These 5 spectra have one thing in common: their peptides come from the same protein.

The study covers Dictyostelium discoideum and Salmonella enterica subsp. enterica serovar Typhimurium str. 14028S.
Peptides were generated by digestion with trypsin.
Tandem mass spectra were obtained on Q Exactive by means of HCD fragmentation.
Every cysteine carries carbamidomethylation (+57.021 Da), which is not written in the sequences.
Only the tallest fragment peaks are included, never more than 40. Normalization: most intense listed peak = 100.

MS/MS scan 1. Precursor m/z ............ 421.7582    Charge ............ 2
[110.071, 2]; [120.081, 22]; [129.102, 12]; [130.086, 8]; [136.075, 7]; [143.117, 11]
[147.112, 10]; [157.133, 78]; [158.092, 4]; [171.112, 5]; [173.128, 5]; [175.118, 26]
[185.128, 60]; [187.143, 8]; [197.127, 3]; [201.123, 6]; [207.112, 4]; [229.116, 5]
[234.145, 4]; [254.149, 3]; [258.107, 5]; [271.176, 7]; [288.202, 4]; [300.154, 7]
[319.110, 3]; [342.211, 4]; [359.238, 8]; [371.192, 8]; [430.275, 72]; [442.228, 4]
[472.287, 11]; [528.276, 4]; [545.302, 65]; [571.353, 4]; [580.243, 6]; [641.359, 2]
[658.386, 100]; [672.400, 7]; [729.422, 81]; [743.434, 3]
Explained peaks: 175.12 is y1, 288.20 is y2, 359.24 is y3, 430.28 is y4, 545.30 is y5, 658.39 is y6, 729.42 is y7, 185.13 is b2, 158.09 is y1-NH3, 271.18 is y2-NH3, 342.21 is y3-NH3, 528.28 is y5-NH3, 641.36 is y6-NH3, 157.13 is a2, 201.12 is int(LD-CO), 229.12 is int(LD), 258.11 is int(DAA), 300.15 is int(ALD), 371.19 is int(ALDA)
Sequence: IALDAALR
Estimated confidence: confident
Other candidates: none close

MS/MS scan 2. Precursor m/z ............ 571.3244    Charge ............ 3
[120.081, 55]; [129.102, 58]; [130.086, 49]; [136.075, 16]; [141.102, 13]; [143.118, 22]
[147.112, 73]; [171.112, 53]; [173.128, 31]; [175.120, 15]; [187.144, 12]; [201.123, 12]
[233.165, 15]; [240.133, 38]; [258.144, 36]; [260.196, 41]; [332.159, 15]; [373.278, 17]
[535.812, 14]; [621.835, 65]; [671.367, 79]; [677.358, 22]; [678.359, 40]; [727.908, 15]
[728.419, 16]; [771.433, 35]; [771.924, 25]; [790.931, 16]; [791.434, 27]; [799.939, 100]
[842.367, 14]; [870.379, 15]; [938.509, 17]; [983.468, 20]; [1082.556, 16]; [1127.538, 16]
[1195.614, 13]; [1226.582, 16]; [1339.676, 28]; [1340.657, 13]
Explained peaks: 147.11 is y1, 260.20 is y2, 373.28 is y3, 187.14 is y3^2+, 535.81 is y9^2+, 621.84 is y11^2+, 671.37 is y12^2+, 727.91 is y13^2+, 771.43 is y14^2+, 799.94 is y15^2+, 171.11 is b2, 258.14 is b3, 1339.68 is b13, 129.10 is y1-H2O, 130.09 is y1-NH3, 790.93 is y15-H2O^2+, 240.13 is b3-H2O, 143.12 is a2, 173.13 is int(SL-CO), 201.12 is int(SL), 791.43 is y15-H2O^2+ isotope
Sequence: IGSLVGDRPSEEVLIK
Estimated confidence: confident
Other candidates: none close

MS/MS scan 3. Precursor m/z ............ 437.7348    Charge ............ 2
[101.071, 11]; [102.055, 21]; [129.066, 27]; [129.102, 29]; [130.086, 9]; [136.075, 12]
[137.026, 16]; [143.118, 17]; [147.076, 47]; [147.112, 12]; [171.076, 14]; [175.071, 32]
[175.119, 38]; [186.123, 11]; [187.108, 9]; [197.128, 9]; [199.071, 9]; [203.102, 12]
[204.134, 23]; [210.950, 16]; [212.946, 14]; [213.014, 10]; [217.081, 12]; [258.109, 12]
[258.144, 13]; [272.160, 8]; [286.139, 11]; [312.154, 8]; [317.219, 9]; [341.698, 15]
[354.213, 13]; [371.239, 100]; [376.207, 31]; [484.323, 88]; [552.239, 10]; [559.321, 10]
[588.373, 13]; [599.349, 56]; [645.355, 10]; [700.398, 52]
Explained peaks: 175.12 is y1, 371.24 is y3, 484.32 is y4, 599.35 is y5, 700.40 is y6, 175.07 is b2, 354.21 is y3-NH3, 341.70 is y6-H2O^2+, 258.11 is b3-H2O, 147.08 is a2, 197.13 is int(PV), 199.07 is int(TD-H2O), 217.08 is int(TD)
Sequence: SSTDLPVR
Estimated confidence: confident
Other candidates: none close

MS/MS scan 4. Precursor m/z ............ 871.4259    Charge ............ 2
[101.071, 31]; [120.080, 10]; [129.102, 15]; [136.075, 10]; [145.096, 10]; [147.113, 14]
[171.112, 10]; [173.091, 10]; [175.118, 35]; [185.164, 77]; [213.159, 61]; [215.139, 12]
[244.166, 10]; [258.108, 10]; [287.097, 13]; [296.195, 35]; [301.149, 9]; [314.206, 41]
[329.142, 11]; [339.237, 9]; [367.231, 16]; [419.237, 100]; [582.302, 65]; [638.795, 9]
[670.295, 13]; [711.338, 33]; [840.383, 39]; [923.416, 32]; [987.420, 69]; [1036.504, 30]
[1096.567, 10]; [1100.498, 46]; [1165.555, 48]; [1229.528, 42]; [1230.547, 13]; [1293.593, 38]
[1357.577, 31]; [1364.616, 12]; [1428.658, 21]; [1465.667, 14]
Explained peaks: 175.12 is y1, 419.24 is y3, 582.30 is y4, 711.34 is y5, 840.38 is y6, 987.42 is y7, 1100.50 is y8, 213.16 is b2, 314.21 is b3, 923.42 is y7-CH4SO, 1036.50 is y8-CH4SO, 670.30 is y10-H2O^2+, 296.20 is b3-H2O, 367.23 is b4-H2O, 185.16 is a2, 145.10 is int(TA-CO), 173.09 is int(TA), 215.14 is int(LT), 258.11 is int(QE), 301.15 is int(TAQ), 329.14 is int(AQE), 101.07 is immonium Q, 120.08 is immonium F, 136.08 is immonium Y
Sequence: VLTAQEIM[Oxidation]EEYPFR
Estimated confidence: confident
Other candidates: none close

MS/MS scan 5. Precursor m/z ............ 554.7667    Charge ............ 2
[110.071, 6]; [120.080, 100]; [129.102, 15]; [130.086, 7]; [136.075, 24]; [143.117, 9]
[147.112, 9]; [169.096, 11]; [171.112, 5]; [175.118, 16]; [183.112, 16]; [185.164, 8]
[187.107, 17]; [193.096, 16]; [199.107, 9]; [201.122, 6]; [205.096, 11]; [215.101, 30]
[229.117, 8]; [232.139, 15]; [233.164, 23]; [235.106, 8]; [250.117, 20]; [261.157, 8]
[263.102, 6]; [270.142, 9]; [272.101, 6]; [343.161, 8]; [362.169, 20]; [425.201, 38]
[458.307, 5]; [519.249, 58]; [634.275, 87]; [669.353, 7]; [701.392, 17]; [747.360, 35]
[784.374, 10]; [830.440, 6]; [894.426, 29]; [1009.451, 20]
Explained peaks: 175.12 is y1, 232.14 is y2, 519.25 is y5, 634.28 is y6, 747.36 is y7, 894.43 is y8, 1009.45 is y9, 215.10 is b2, 362.17 is b3, 187.11 is a2, 201.12 is int(LD-CO), 229.12 is int(LD), 233.16 is int(FL-CO), 235.11 is int(DF-CO), 261.16 is int(FL), 263.10 is int(DF), 120.08 is immonium F
Sequence: VDFLDGTEGR
Estimated confidence: confident
Other candidates: none close

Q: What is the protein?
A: Putative bifunctional amine oxidase DDB_G0291301 (DDB_G0291301, Q54EW2, Dictyostelium discoideum).

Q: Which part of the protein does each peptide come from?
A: VLTAQEIMEEYPFR (127-140), IALDAALR (298-305), VDFLDGTEGR (780-789), SSTDLPVR (857-864), IGSLVGDRPSEEVLIK (895-910).

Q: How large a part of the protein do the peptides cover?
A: Covered: 56 of 1080 residues = 5%.